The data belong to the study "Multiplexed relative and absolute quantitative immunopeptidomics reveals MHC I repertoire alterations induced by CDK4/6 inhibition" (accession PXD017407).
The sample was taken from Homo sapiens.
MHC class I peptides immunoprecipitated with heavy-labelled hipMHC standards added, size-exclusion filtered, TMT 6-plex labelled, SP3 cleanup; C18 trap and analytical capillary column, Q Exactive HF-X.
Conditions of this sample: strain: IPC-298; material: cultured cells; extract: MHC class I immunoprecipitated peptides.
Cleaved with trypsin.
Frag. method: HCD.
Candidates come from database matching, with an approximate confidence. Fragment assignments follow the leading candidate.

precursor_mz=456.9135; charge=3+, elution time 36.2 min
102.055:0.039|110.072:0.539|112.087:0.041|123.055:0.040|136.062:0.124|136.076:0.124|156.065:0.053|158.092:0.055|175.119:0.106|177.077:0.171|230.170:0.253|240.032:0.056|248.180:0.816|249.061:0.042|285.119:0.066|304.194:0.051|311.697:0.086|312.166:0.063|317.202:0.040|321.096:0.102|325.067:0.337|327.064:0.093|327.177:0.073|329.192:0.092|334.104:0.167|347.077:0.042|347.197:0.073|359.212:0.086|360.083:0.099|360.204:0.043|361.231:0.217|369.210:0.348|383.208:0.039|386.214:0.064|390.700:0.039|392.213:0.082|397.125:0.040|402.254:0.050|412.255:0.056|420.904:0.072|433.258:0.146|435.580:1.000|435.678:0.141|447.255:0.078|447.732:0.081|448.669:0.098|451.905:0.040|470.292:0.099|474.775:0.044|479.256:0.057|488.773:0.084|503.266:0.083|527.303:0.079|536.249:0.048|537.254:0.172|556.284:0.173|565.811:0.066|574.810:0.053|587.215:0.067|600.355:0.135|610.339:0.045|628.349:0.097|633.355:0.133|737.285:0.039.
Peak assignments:
175.119,y1 +R
329.192,y3 +PG
447.255,b6^2+
158.092,y1-NH3
312.166,y3-NH3
556.284,y6-CH4SO
470.292,b2-NH3
633.355,b3-NH3
435.580,prec-CH4SO^3+
112.087,Imm-R-NH3
136.076,Imm-Y
230.170,tag ion
Likeliest peptide: (+229.16)-RTYVGSM(+15.99)PGR [90%]
PTMs: a TMT 6/10/11-plex tag on the N-terminus and oxidation on M7; Calculated mass: 1367.7183 Da; Explained intensity: 28%; Cleavages seen: 3 of 9; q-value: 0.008; From protein: Lon protease homolog 2, peroxisomal (LONP2, Q86WA8); Location: 415-424; Taxon: Homo sapiens; Neutral mass: 1367.719 Da; Residues whose order the peaks leave open: R1-S6, P8-G9